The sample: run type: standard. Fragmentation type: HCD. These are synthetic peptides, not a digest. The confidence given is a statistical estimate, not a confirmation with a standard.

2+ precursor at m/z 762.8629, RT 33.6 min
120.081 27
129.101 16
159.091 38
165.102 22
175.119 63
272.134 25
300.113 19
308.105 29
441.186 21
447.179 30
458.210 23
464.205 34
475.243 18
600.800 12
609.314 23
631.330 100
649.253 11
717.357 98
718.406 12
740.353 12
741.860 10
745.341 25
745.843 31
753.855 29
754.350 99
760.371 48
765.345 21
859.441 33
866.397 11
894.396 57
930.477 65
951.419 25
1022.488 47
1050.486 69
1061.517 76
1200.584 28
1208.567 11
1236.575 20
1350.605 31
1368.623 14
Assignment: FC(cam)RMAVEGVWNR
Chance of being right: 0.99
Calculated monoisotopic mass: 1523.7126 Da | Mass error: -0.9 ppm | Explained intensity: 80% | Cleavages seen: 10 of 11 | Measured neutral mass: 1523.711 Da | Residues the ladder does not order: F1-C2
Identified fragments:
120.081 27 imm. F
129.101 16 unknown
159.091 38 imm. W
165.102 22 unknown
175.119 63 y1
272.134 25 y2-NH3
300.113 19 unknown
308.105 29 b2
441.186 21 unknown
447.179 30 b3-NH3
458.210 23 y3-NH3
464.205 34 b3
475.243 18 y3
600.800 12 y10-NH3++
609.314 23 y10++
631.330 100 y5
649.253 11 b5-NH3
717.357 98 unknown
718.406 12 unknown
740.353 12 unknown
741.860 10 unknown
745.341 25 unknown
745.843 31 unknown
753.855 29 prec-H2O++
754.350 99 prec-NH3++
760.371 48 y6
765.345 21 b6
859.441 33 y7
866.397 11 a7
894.396 57 b7
930.477 65 y8
951.419 25 b8
1022.488 47 a9
1050.486 69 b9
1061.517 76 y9
1200.584 28 y10-NH3
1208.567 11 a10
1236.575 20 b10
1350.605 31 b11
1368.623 14 unknown